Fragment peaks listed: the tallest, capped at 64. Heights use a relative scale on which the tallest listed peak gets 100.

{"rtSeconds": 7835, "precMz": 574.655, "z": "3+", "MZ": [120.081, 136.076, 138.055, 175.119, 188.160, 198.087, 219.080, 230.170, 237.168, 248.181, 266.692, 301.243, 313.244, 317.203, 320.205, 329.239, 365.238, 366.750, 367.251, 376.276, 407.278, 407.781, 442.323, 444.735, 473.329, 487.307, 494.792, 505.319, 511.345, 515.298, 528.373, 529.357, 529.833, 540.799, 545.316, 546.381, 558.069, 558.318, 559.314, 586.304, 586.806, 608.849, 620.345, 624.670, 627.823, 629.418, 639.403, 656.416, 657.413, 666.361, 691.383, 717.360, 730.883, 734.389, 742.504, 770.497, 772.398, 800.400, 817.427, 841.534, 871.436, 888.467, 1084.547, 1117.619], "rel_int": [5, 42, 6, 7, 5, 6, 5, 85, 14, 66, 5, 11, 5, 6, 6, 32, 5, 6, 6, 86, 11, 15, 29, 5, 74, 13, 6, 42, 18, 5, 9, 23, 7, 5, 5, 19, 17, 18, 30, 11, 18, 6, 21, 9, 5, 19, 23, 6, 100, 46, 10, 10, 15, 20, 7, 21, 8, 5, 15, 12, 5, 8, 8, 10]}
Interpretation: (+229.16)-VISQIAM(+15.99)NDEK(+229.16) 0.99
Formula: C68[13C]8H130N16[15N]2O24S
Monoisotopic mass: 1720.9435 Da
Matched intensity: 51%
From protein: Sodium-dependent phosphate transport protein 2B (SLC34A2, O95436)
Protein positions: 282-292
Species: Homo sapiens
Precursor neutral mass: 1720.943 Da
Annotation: 230.17 (whole tag), 301.24 (a1), 329.24 (b1), 376.28 (y1), 442.32 (b2), 487.31 (y2-H2O), 505.32 (y2), 511.35 (b3-H2O), 529.36 (b3), 620.35 (y3), 629.42 (a4), 639.40 (b4-H2O), 657.41 (b4), 717.36 (y4-NH3), 734.39 (y4), 742.50 (a5), 770.50 (b5), 817.43 (y5-CH4SO), 841.53 (b6), 888.47 (y6-CH4SO)

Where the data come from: The sample derives from Homo sapiens. The sample: material: lung tissue; clinical group: never-smoker lung adenocarcinoma without EGFR or ALK alteration; extract: tryptic peptides, high-pH reversed-phase fraction, global proteome; fraction: 20. The peptides come from proteins digested with trypsin. How were the spectra acquired? On Q Exactive, using HCD.